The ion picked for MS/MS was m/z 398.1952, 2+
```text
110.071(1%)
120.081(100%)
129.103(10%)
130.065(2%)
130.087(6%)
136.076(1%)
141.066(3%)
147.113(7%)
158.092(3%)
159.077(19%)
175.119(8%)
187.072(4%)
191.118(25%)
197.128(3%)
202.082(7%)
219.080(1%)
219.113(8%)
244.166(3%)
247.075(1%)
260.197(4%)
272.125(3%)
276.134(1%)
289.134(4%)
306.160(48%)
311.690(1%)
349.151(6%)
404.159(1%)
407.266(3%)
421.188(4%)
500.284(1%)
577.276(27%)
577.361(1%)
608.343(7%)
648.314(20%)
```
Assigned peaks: y1 +R at 175.119; y2 +M at 306.160; y3 +D at 421.188; y5 +GV at 577.276; y6 +A at 648.314; b2 +FA at 219.113; b3 +G at 276.134; y1-NH3 at 158.092; y2-NH3 at 289.134; y3-NH3 at 404.159; a2 at 191.118; DM-CO internal at 219.080; DM internal at 247.075; GVD internal at 272.125; imm(F) at 120.081
Sequences that fit:
1. FAGVDMR: confident
Modified residues: none
Theoretical neutral mass: 794.3745 Da
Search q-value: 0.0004
Residues whose order the peaks leave open: none

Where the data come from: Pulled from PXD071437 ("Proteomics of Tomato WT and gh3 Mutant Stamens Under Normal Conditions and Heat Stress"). The sample originates from Solanum lycopersicum. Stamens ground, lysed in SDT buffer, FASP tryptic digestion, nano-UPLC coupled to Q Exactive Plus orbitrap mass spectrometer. Recorded for this sample: strain: Micro-Tom; material: stamens from 10 mm floral buds. enzyme=trypsin.